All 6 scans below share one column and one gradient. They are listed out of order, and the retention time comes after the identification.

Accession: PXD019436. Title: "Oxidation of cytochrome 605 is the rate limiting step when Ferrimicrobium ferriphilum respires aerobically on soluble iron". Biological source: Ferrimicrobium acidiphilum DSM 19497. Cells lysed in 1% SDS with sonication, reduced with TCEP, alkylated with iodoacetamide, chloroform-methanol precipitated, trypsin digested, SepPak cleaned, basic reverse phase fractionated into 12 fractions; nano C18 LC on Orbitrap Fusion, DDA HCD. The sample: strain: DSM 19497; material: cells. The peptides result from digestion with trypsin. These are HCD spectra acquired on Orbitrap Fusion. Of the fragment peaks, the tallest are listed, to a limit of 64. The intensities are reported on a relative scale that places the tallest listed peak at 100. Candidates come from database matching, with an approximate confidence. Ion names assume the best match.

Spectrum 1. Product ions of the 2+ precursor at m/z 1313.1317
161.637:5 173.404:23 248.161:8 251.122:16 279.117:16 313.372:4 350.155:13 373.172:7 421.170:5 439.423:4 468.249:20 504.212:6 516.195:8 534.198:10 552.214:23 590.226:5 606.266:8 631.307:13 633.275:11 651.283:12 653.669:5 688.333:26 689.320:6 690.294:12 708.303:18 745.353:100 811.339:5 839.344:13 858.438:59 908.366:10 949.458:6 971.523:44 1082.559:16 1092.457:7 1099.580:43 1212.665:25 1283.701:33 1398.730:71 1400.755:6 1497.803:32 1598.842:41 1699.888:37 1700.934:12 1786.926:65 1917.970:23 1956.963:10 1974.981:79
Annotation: 248.161 y2 | 251.122 a2 | 279.117 b2 | 350.155 b3 | 373.172 int ASDV | 421.170 int FASD | 468.249 y4 | 534.198 b5-H2O | 552.214 b5 | 631.307 y5 | 633.275 b6-H2O | 651.283 b6 | 688.333 y6 | 690.294 b7-H2O | 708.303 b7 | 745.353 y7 | 839.344 b8 | 858.438 y8 | 908.366 b9-H2O | 971.523 y9 | 1082.559 y10-NH3 | 1099.580 y10 | 1212.665 y11 | 1283.701 y12 | 1398.730 y13 | 1497.803 y14 | 1598.842 y15 | 1699.888 y16 | 1786.926 y17 | 1917.970 y18 | 1956.963 y19-H2O | 1974.981 y19
Best hit: MFASDVGMSTTVDALQLLGGYGYTK, 0.99
Elution time: 48.6 minutes

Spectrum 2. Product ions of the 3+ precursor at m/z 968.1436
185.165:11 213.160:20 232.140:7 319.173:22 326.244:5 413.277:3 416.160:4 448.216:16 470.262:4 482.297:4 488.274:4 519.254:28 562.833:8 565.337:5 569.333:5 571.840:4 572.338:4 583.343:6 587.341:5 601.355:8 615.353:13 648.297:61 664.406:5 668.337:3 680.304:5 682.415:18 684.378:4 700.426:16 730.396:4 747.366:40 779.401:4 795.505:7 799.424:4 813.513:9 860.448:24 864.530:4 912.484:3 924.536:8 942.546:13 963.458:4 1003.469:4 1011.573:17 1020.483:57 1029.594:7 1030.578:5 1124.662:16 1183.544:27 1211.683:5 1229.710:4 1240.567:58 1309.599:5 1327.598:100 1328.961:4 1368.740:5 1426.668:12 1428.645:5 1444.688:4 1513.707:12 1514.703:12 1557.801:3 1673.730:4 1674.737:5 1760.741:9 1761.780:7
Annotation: 185.165 a2 | 213.160 b2 | 232.140 y2 | 319.173 y3 | 326.244 b3 | 413.277 b4 | 448.216 y4 | 482.297 b5-H2O | 519.254 y5 | 583.343 b6-H2O | 601.355 b6 | 648.297 y6 | 682.415 b7-H2O | 700.426 b7 | 747.366 y7 | 795.505 b8-H2O | 813.513 b8 | 860.448 y8 | 924.536 b9-H2O | 942.546 b9 | 1011.573 b10-H2O | 1020.483 y9 | 1029.594 b10 | 1124.662 b11-H2O | 1183.544 y10 | 1211.683 b12-H2O | 1229.710 b12 | 1240.567 y11 | 1309.599 y12-H2O | 1327.598 y12 | 1426.668 y13 | 1513.707 y14 | 1514.703 y14 iso1 | 1673.730 y15 | 1674.737 y15 iso1
Best hit: IVLSSTVLESISC[+57.0215]SVSGYC[+57.0215]LVEAESGR, 0.99
Elution time: 47.3 minutes

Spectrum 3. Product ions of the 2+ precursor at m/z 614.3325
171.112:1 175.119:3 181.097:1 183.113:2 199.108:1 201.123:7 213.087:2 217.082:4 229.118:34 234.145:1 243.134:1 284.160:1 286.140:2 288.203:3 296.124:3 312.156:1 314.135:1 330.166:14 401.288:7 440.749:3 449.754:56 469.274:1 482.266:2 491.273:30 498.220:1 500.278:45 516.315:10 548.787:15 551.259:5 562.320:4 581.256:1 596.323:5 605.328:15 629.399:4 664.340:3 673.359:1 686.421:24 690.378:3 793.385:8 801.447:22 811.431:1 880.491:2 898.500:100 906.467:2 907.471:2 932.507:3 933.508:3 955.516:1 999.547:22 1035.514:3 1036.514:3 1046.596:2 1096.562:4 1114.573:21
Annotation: 171.112 int GL | 175.119 y1 | 181.097 int TP-H2O | 199.108 int TP | 201.123 a2 | 213.087 int PD | 217.082 int DT | 229.118 b2 | 286.140 int DGL | 288.203 y2 | 296.124 int DTP-H2O | 312.156 b3-H2O | 314.135 int DTP | 330.166 b3 | 401.288 y3 | 440.749 y8-H2O++ | 449.754 y8++ | 491.273 y9-H2O++ | 498.220 int PDGLD | 500.278 y9++ | 516.315 y4 | 548.787 y10-H2O++ | 581.256 b6-H2O | 605.328 prec-H2O++ | 629.399 y5 | 686.421 y6 | 801.447 y7 | 880.491 y8-H2O | 898.500 y8 | 999.547 y9 | 1096.562 y10-H2O | 1114.573 y10
Best hit: IDTPDGLDILR, 0.99
Elution time: 35.4 minutes

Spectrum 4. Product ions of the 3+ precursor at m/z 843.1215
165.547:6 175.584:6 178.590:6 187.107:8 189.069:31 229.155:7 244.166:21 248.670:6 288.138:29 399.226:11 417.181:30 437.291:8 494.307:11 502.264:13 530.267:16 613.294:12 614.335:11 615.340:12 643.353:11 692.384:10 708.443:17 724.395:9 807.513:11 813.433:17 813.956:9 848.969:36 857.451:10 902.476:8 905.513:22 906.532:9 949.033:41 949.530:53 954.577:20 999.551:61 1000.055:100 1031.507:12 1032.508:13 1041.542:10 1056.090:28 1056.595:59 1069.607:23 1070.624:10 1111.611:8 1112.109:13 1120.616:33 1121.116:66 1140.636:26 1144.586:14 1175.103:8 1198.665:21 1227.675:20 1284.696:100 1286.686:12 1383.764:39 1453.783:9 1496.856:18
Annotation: 189.069 b2 | 244.166 y2 | 288.138 b3 | 399.226 int GVEL | 417.181 b4 | 494.307 y4 | 530.267 b5 | 613.294 b6-H2O | 614.335 y11++ | 692.384 y13++ | 708.443 y6 | 807.513 y7 | 848.969 y16++ | 902.476 b9 | 905.513 y17++ | 949.033 y18++ | 949.530 y18++ iso1 | 954.577 y8 | 999.551 y19++ | 1000.055 y19++ iso1 | 1031.507 b10 | 1032.508 b10 iso1 | 1056.090 y20++ | 1056.595 y20++ iso1 | 1069.607 y9 | 1111.611 y21-H2O++ | 1112.109 y21-NH3++ | 1120.616 y21++ | 1121.116 y21++ iso1 | 1140.636 y10 | 1144.586 b11 | 1198.665 y23++ | 1227.675 y11 | 1284.696 y12 | 1383.764 y13 | 1496.856 y14
Best hit: MGVELTSLAELVGSADFVTIHLPK, 0.99
Elution time: 50.5 minutes

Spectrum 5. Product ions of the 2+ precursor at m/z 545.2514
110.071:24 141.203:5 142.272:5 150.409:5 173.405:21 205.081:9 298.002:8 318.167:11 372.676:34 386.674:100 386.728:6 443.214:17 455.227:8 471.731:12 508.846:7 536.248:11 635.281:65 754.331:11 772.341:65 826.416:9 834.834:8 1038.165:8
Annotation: 110.071 imm. H | 205.081 y2 | 318.167 y3 | 386.674 b6++ | 443.214 b7++ | 455.227 y4 | 471.731 b8++ | 536.248 prec-H2O++ | 635.281 b5 | 754.331 b6-H2O | 772.341 b6
Best hit: RTDFDHIGE, 0.99
Elution time: 26.5 minutes

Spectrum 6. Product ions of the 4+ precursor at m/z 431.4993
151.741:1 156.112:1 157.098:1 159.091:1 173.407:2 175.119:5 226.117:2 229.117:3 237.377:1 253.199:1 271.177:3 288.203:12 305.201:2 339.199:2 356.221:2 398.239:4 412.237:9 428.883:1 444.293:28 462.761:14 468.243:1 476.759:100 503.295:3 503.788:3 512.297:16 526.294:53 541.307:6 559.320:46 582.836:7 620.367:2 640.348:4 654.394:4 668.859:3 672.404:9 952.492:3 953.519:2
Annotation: 157.098 int GV | 159.091 imm. W | 175.119 y1 | 226.117 int PQ | 229.117 int EV | 271.177 y2-NH3 | 288.203 y2 | 412.237 b6++ | 444.293 y4 | 468.243 b7-NH3++ | 476.759 b7++ | 526.294 b8++ | 541.307 y5-H2O | 559.320 y5 | 582.836 b9++ | 620.367 b5-NH3 | 640.348 b10++ | 654.394 y6-H2O | 668.859 b11++ | 672.404 y6
Best hit: RRPQVWEVLDGVIR, 0.99
Elution time: 38.6 minutes